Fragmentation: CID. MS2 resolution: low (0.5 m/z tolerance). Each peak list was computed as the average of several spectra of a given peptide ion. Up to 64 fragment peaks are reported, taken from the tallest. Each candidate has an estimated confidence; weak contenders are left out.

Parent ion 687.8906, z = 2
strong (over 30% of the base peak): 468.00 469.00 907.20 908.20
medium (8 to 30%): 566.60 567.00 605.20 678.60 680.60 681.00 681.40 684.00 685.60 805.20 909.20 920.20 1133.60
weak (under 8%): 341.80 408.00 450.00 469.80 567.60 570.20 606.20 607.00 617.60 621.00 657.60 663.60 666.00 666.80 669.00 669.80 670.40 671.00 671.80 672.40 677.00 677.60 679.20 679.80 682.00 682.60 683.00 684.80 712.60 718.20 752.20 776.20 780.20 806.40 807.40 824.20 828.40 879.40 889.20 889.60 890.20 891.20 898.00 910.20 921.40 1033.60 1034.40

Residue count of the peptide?
12 residues in total.

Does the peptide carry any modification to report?
No, none to report.

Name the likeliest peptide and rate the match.
LEVLDSLHPPVR [almost certain, 99%]

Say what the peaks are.
y4-H2O (450.00), y4 (468.00), y4 iso1 (469.00), y10^2+ (567.00), b5 (570.20), y5 (605.20), y5 iso1 (606.20), precursor-H2O^2+ (678.60), y6 (718.20), b7-H2O (752.20), y7 (805.20), b8-H2O (889.20), b8 (907.20), b8 iso1 (908.20), y8 (920.20)

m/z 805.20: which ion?
The ion y7 accounts for m/z 805.20: the last 7 residues (SLHPPVR), charge 1+.

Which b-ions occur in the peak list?
b5 and b8.

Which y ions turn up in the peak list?
y4, y5, y6, y7, y8 and y10.